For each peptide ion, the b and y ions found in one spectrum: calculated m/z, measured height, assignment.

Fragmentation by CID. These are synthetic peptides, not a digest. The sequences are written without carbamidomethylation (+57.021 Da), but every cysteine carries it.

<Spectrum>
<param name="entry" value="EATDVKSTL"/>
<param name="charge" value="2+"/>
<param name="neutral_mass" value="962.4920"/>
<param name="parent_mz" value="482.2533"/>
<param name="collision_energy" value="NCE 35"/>
<mz>201.087 233.150 302.135 320.182 382.213 416.706 417.162 448.277 516.230 547.345 662.372 763.420 832.405</mz>
<intensity>3 3 3 5 13 6 3 100 4 14 10 11 4</intensity>
<ann>"b2" "y2" "b3" "y3" "y7(2+)" "b8(2+)" "b4" "y4" "b5" "y5" "y6" "y7" "b8"</ann>
</Spectrum>

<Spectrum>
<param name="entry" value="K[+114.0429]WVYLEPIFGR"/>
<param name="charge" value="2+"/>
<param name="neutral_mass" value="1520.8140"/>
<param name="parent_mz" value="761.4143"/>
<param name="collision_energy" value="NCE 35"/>
<mz>232.140 379.209 429.224 492.293 528.293 572.313 589.346 640.345 691.356 718.388 804.440 831.472 933.483 994.536 1030.536 1093.604 1143.620 1279.683 1290.688 1347.710</mz>
<intensity>2 8 22 2 59 1 73 1 23 43 28 35 44 100 1 74 7 4 5 1</intensity>
<ann>"y2" "y3" "b2" "y4" "b3" "b8(2+)" "y5" "y10(2+)" "b4" "y6" "b5" "y7" "b6" "y8" "b7" "y9" "b8" "y10" "b9" "b10"</ann>
</Spectrum>

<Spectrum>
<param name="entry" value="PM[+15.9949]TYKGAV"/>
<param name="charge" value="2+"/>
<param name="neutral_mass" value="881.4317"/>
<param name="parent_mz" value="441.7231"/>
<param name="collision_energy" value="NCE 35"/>
<mz>189.123 245.095 246.145 319.679 346.143 347.665 374.240 383.184 393.197 509.206 537.303 637.301 638.351 694.323 765.360 785.386</mz>
<intensity>4 48 8 7 11 2 20 63 7 13 15 22 100 4 16 23</intensity>
<ann>"y2" "b2" "y3" "y6(2+)" "b3" "b6(2+)" "y4" "b7(2+)" "y7(2+)" "b4" "y5" "b5" "y6" "b6" "b7" "y7"</ann>
</Spectrum>

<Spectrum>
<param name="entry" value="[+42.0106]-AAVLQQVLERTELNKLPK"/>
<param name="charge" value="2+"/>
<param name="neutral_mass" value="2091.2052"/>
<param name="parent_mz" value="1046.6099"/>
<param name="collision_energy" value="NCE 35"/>
<mz>357.250 397.245 485.345 575.833 599.388 614.356 653.362 690.878 712.472 752.430 804.441 841.514 865.514 868.489 905.033 925.031 942.562 954.568 973.557 990.086 994.557 1098.663 1150.658 1227.706 1251.706 1340.790 1380.748 1439.858 1493.832 1567.917 1607.875 1735.970 1849.054</mz>
<intensity>2 5 1 2 2 1 6 1 3 11 1 2 4 2 2 100 1 1 5 2 1 6 8 2 5 3 19 2 14 1 10 10 6</intensity>
<ann>"y3" "b4" "y4" "b10(2+)" "y5" "y10(2+)" "b6" "b12(2+)" "y6" "b7" "b14(2+)" "y7" "b8" "b15(2+)" "y15(2+)" "b16(2+)" "y8" "y16(2+)" "b17(2+)" "y17(2+)" "b9" "y9" "b10" "y10" "b11" "y11" "b12" "y12" "b13" "y13" "b14" "b15" "b16"</ann>
</Spectrum>

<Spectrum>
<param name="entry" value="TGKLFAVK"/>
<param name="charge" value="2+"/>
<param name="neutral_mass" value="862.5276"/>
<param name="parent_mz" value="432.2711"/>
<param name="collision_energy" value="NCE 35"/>
<mz>147.113 159.076 246.181 287.171 309.684 317.218 353.237 359.218 381.747 400.255 464.287 547.324 577.371 618.361 705.466 717.429 762.487</mz>
<intensity>36 5 13 12 5 17 74 7 69 30 52 13 100 28 23 80 8</intensity>
<ann>"y1" "b2" "y2" "b3" "b6(2+)" "y3" "y6(2+)" "b7(2+)" "y7(2+)" "b4" "y4" "b5" "y5" "b6" "y6" "b7" "y7"</ann>
</Spectrum>

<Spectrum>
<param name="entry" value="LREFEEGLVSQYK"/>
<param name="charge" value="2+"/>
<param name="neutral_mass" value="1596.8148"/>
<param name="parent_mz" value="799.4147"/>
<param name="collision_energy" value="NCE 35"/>
<mz>270.192 310.176 399.235 431.209 438.235 487.751 525.267 526.767 537.285 546.303 580.801 624.335 644.830 675.346 726.362 737.419 742.873 794.441 804.389 861.410 923.483 974.494 1052.526 1073.563 1160.595 1199.594 1288.653 1328.637 1451.717</mz>
<intensity>5 21 5 1 5 6 55 10 4 5 3 19 2 36 7 5 6 3 8 13 21 58 7 100 24 8 56 11 28</intensity>
<ann>"b2" "y2" "b3" "b7(2+)" "y3" "b8(2+)" "y4" "y9(2+)" "b9(2+)" "b4" "b10(2+)" "y5" "b11(2+)" "b5" "b12(2+)" "y6" "y12(2+)" "y7" "b6" "b7" "y8" "b8" "y9" "b9" "b10" "y10" "b11" "y11" "b12"</ann>
</Spectrum>